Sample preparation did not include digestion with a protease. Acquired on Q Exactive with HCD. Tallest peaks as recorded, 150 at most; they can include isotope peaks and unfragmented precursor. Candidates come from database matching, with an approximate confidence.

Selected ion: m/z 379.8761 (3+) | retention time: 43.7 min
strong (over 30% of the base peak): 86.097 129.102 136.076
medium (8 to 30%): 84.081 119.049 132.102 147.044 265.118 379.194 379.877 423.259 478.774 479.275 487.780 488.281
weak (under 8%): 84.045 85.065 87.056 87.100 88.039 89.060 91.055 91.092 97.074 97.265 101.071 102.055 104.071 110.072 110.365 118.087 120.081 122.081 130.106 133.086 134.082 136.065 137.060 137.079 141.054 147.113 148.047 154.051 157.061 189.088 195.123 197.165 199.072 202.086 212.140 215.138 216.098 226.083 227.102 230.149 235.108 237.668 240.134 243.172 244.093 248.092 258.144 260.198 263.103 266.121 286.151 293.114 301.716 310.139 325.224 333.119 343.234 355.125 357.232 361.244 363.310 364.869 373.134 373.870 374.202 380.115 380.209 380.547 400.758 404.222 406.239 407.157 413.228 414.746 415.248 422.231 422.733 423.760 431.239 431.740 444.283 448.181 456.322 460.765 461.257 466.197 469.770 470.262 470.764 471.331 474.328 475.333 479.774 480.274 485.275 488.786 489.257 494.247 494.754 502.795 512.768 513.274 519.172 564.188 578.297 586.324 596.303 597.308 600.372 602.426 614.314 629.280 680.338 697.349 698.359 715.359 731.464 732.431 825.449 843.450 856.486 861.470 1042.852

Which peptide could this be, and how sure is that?
  YENEKLTKL (0.99)

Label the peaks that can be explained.
imm E-18 84.045 | imm K-17 84.081 | imm L/I 86.097 | imm N 87.056 | imm L/I iso1 87.100 | imm E 102.055 | y1 132.102 | imm Y 136.076 | imm Y iso1 137.079 | TK-18 internal 212.140 | LT internal 215.138 | EN-28 internal 216.098 | EN-18 internal 226.083 | TK internal 230.149 | y4(2+) 237.668 | EK-18 internal 240.134 | y2-17 243.172 | EN internal 244.093 | EK internal 258.144 | y2 260.198 | a2 265.118 | a2 iso1 266.121 | b2 293.114 | y5(2+) 301.716 | y3-18 343.234 | ENE-18 internal 355.125 | y6-18(2+) 357.232 | y3 361.244 | ENE internal 373.134 | precursor-18(3+) 373.870 | precursor-17(3+) 374.202 | precursor(3+) 379.877 | precursor(3+) iso1 380.209 | b3 407.157 | y7-17(2+) 414.746 | y7-17(2+) iso1 415.248 | y7(2+) 423.259 | y7(2+) iso1 423.760 | y4-18 456.322 | KLTK internal 471.331 | y4 474.328 | y4 iso1 475.333 | y8-18(2+) 478.774 | y8-18(2+) iso1 479.275 | y8-18(2+) iso2 479.774 | y8-18(2+) iso3 480.274 | NEKL internal 485.275 | y8(2+) 487.780 | y8(2+) iso1 488.281 | y8(2+) iso2 488.786 | b8-18(2+) 494.754 | b4-17 519.172 | y5 602.426 | y6 731.464